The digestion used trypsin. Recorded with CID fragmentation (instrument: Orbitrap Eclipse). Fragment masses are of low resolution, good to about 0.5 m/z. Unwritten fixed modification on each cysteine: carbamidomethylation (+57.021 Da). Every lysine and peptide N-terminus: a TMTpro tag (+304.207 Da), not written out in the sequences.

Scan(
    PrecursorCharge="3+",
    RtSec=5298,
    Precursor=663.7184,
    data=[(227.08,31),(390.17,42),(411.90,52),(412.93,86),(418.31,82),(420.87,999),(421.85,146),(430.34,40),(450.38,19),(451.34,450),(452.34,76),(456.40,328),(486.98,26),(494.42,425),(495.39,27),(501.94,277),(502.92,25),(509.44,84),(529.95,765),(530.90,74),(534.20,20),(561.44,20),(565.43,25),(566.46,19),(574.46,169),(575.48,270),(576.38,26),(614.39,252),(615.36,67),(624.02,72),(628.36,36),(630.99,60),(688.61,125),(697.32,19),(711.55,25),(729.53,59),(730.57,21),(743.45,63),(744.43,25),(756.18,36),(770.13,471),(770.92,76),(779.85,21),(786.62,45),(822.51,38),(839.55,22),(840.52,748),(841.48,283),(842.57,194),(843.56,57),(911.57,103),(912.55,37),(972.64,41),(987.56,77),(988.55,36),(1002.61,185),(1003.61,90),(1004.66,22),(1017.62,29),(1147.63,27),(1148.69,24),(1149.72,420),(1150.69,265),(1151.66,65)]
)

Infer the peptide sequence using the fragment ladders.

With a charge of 3+, the precursor at m/z 663.7184 amounts to 1988.133 Da as a neutral molecule.

The y series goes from the C-terminus, and its starting value is water plus a proton (19.018):
y1 451.34: +432.32 = K(+304.21)
y2 614.39: +163.05 = Y
y3 743.45: +129.06 = E
y4 840.52: +97.07 = P
y5 987.56: +147.04 = F
y6 1147.63: +160.07 = C(+57.02)
The whole peptide (MH+) lies 841.51 above the last y ion, matching residues left unassigned

b ladder (N-terminus first), start = proton (1.007):
b1 418.31: +417.30 = L/I with the terminal +304.21
b3 628.36: +210.05 = a gap that could be L/I + P
b4 729.53: +101.17 = T
b6 1002.61: +273.08 = a gap that could be C(+57.02) + L/I, or S + W
b7 1149.72: +147.11 = F

Across the two ladders, b 729.53 to the complement of y 1147.63: 112.99 = L/I

Sequence with mass gaps: L[gap 210.05]TLCFPEYK. Leu and Ile weigh the same, so both are written L.

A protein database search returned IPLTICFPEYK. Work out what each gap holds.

The gap of 210.05 is PL, calculated 210.137.
The whole peptide comes to 1988.130 Da, against 1988.133 measured.

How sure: 0.99
Annotated peaks: {"y4^2+": 420.87, "y4": 840.52, "b10^2+": 770.13, "y1": 451.34, "y5^2+": 494.42, "b7": 1149.72, "y4 isotope": 841.48, "b6^2+": 501.94, "b7^2+": 575.48, "b7 isotope": 1150.69, "y2": 614.39, "b6": 1002.61, "y6^2+": 574.46, "b9^2+": 688.61, "b6 isotope": 1003.61, "b5-H2O^2+": 412.93, "b1": 418.31, "y5": 987.56, "y1 isotope": 452.34, "b8^2+": 624.02, "y2 isotope": 615.36, "y3": 743.45, "y7^2+": 630.99, "b4": 729.53, "y10^2+": 786.62, "y4-H2O": 822.51, "y5 isotope": 988.55, "b3": 628.36, "y6": 1147.63, "y3 isotope": 744.43, "b4-H2O": 711.55, "y6 isotope": 1148.69, "b4 isotope": 730.57}